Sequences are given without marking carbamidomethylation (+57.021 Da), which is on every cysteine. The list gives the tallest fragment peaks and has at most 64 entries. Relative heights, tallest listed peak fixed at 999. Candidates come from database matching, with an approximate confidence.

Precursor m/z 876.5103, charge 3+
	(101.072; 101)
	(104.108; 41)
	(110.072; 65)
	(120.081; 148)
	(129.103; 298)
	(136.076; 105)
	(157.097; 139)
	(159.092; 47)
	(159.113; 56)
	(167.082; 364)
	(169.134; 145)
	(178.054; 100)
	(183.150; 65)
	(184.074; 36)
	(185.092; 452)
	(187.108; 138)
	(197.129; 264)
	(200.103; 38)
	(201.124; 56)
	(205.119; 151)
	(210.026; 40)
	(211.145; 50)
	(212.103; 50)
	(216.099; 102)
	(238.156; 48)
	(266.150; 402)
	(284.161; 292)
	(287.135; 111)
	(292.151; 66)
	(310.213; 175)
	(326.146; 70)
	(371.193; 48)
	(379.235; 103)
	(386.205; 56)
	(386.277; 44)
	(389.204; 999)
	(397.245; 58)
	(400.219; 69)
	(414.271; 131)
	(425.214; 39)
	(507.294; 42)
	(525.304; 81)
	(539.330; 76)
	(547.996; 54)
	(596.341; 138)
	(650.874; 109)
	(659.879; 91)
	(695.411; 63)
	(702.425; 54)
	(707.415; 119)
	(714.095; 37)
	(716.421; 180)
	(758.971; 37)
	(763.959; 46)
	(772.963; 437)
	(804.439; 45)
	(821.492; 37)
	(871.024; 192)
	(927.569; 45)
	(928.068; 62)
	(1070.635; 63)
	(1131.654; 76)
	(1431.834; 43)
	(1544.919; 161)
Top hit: KVSVPVIGGHSGVTIIPVISQAVPSVS [very likely, 90%]
PTMs: none
Calculated monoisotopic mass: 2626.5058 Da
Error: +1.2 ppm
Matched intensity: 82%
Neutral mass: 2626.509 Da
Cleavage: one end was not made by the enzyme
Residues the ladder does not order: K1-V4, P5-T14, S20-A22, V26-S27
Annotation:
	(101.072; 101) (Imm-Q)
	(104.108; 41) (none)
	(110.072; 65) (Imm-H)
	(120.081; 148) (none)
	(129.103; 298) (int GV-CO)
	(136.076; 105) (none)
	(157.097; 139) (int GV)
	(159.092; 47) (none)
	(159.113; 56) (none)
	(167.082; 364) (int PS-H2O)
	(169.134; 145) (int VP-CO)
	(178.054; 100) (none)
	(183.150; 65) (none)
	(184.074; 36) (none)
	(185.092; 452) (int PS)
	(187.108; 138) (y2-H2O)
	(197.129; 264) (int VP)
	(200.103; 38) (int QA)
	(201.124; 56) (int VT)
	(205.119; 151) (y2)
	(210.026; 40) (none)
	(211.145; 50) (b2-NH3)
	(212.103; 50) (none)
	(216.099; 102) (int SQ)
	(238.156; 48) (none)
	(266.150; 402) (int SVP-H2O)
	(284.161; 292) (int SVP)
	(287.135; 111) (int SQA)
	(292.151; 66) (y3)
	(310.213; 175) (int PVI)
	(326.146; 70) (none)
	(371.193; 48) (y4-H2O)
	(379.235; 103) (none)
	(386.205; 56) (int SQAV)
	(386.277; 44) (a4)
	(389.204; 999) (y4)
	(397.245; 58) (b4-NH3)
	(400.219; 69) (int ISQA)
	(414.271; 131) (b4)
	(425.214; 39) (none)
	(507.294; 42) (none)
	(525.304; 81) (int PVISQ)
	(539.330; 76) (none)
	(547.996; 54) (none)
	(596.341; 138) (int PVISQA)
	(650.874; 109) (b14-H2O^2)
	(659.879; 91) (b14^2)
	(695.411; 63) (none)
	(702.425; 54) (none)
	(707.415; 119) (b15-H2O^2)
	(714.095; 37) (none)
	(716.421; 180) (b15^2)
	(758.971; 37) (none)
	(763.959; 46) (b16-H2O^2)
	(772.963; 437) (b16^2)
	(804.439; 45) (none)
	(821.492; 37) (b17^2)
	(871.024; 192) (b18^2)
	(927.569; 45) (b19^2)
	(928.068; 62) (b19^2 iso1)
	(1070.635; 63) (b22^2)
	(1131.654; 76) (none)
	(1431.834; 43) (b15)
	(1544.919; 161) (b16)

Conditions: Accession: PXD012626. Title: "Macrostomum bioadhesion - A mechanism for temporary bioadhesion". The biological material was derived from Macrostomum lignano. The protease here was Lys-N. The mass spectrometer used was Q Exactive, with HCD as the fragmentation method.